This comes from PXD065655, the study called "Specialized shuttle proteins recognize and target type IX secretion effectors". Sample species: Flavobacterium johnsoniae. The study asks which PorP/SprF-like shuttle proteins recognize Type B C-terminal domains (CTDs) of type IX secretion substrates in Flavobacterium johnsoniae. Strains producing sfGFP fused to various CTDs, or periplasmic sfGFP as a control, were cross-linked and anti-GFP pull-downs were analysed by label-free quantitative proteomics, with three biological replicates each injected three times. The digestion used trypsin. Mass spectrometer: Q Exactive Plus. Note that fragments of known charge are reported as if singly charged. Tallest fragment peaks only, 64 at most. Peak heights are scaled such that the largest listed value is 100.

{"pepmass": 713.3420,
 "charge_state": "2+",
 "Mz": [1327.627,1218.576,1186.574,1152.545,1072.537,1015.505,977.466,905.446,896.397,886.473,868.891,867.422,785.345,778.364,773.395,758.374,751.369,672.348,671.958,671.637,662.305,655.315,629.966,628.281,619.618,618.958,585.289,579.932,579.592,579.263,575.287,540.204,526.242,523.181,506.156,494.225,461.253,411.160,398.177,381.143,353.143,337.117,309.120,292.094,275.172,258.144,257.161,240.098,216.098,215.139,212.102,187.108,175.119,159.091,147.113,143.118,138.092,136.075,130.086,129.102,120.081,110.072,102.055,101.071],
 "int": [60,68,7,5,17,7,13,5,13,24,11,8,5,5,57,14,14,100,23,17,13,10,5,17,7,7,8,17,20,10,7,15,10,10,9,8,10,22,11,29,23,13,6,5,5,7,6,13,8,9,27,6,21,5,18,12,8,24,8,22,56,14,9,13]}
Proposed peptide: [Formyl]-NPNGELTPNWQK (0.85); or anything else (0.15)
Formula: C62H92N18O21
Precursor mass error: +0.7 ppm
Precursor neutral mass: 1424.669 Da
Assignments:
y1 147.113
y2 275.172
y3 461.253
y4 575.287
y5 672.348
y6 773.395
y7 886.473
y8 1015.505
y9 1072.537
y10 1186.574
b2 240.098
b4 411.160
b5 540.204
y1-H2O 129.102
y1-NH3 130.086
y2-H2O 257.161
y2-NH3 258.144
y5-NH3 655.315
y10-NH3++ 585.289
b3-NH3 337.117
b5-NH3 523.181
a2 212.102
int PNWQ 526.242
immonium Q 101.071
immonium E 102.055
immonium W 159.091